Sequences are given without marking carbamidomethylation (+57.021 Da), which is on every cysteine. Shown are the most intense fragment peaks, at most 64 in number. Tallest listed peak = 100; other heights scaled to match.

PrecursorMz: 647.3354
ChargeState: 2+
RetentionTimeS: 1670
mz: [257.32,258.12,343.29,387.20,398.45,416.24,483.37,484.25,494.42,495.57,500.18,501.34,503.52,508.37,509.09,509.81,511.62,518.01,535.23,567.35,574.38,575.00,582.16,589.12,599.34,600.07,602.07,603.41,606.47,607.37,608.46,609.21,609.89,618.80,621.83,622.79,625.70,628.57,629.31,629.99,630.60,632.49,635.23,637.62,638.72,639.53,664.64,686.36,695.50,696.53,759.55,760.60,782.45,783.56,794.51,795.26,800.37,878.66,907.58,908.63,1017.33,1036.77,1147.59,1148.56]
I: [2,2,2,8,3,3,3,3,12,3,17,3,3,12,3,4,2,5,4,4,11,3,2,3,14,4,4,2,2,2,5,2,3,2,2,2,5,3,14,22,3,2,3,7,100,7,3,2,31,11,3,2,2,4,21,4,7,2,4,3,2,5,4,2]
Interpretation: CPELVSNPHLK
Confidence: 0.99
PTMs: only the fixed ones; Chemical formula: C56H92N16O17S; Precursor mass error: +1.2 ppm; Intensity explained: 60%; Bonds covered: 7 of 10; Protein: E4 ubiquitin-protein ligase UFD2 (UFD2, P54860); Species: Saccharomyces cerevisiae
Fragment matches: b3 = 387.20, y4 = 494.42, y4 isotope = 495.57, b4 = 500.18, b4 isotope = 501.34, b10 2+ = 574.38, b5 = 599.34, y5 = 608.46, precursor-H2O 2+ = 638.72, b6 = 686.36, y6 = 695.50, y6 isotope = 696.53, b7-H2O = 782.45, y7 = 794.51, b7 = 800.37, y8 = 907.58, y8 isotope = 908.63, y9 = 1036.77, b10 = 1147.59, b10 isotope = 1148.56

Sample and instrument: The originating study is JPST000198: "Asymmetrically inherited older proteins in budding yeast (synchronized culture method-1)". The sample was sourced from Saccharomyces cerevisiae. The sample: material: daughter cells; treatment: alpha-factor synchronization; time: one cell cycle after G1 release; fraction: fraction 14. Proteins were cut into peptides with trypsin. The experiment used LTQ Orbitrap as its mass spectrometer. Fragment tolerance: 0.5 m/z.